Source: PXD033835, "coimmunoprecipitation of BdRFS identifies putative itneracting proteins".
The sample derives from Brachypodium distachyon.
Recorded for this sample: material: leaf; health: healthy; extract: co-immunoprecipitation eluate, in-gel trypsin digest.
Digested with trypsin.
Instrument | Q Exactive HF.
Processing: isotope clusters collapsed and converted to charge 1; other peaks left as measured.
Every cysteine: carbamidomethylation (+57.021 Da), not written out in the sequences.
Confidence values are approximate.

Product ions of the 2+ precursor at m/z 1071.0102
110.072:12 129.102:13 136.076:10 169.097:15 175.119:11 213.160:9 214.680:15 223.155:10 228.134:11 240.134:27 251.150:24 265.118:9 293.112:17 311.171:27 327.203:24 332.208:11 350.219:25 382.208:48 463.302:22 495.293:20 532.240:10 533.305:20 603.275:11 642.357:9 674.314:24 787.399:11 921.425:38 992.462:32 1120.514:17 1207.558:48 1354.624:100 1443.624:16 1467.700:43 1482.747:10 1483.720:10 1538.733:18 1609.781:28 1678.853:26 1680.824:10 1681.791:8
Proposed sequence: YEPAAAAIFSQAGSEDASSLR
How sure: almost certain
Modified residues: none | Formula: C92H141N25O34 | Error: -0.7 ppm | Bond coverage: 12 of 20 | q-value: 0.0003 | Protein match: EF-hand domain-containing protein (LOC100837725, I1H7F1) | Position in protein: 151-171 | Species: Brachypodium distachyon | Precursor neutral mass: 2140.006 Da | Residues whose order the peaks leave open: Y1-E2, P3-A4, G13-D16, A17-L20
Fragment assignments:
110.072 12 ?
129.102 13 ?
136.076 10 immonium Y
169.097 15 internal-PA
175.119 11 y1+
213.160 9 ?
214.680 15 ?
223.155 10 ?
228.134 11 ?
240.134 27 internal-PAA
251.150 24 ?
265.118 9 a2+
293.112 17 b2+
311.171 27 internal-PAAA
327.203 24 internal-AAAI
332.208 11 ?
350.219 25 ?
382.208 48 internal-PAAAA
463.302 22 ?
495.293 20 internal-PAAAAI
532.240 10 b5+
533.305 20 y5+
603.275 11 b6+
642.357 9 ?
674.314 24 b7+
787.399 11 b8+
921.425 38 y9+
992.462 32 y10+
1120.514 17 y11+
1207.558 48 y12+
1354.624 100 y13+
1443.624 16 ?
1467.700 43 y14+
1482.747 10 ?
1483.720 10 ?
1538.733 18 y15+
1609.781 28 y16+
1678.853 26 ?
1680.824 10 y17+
1681.791 8 ?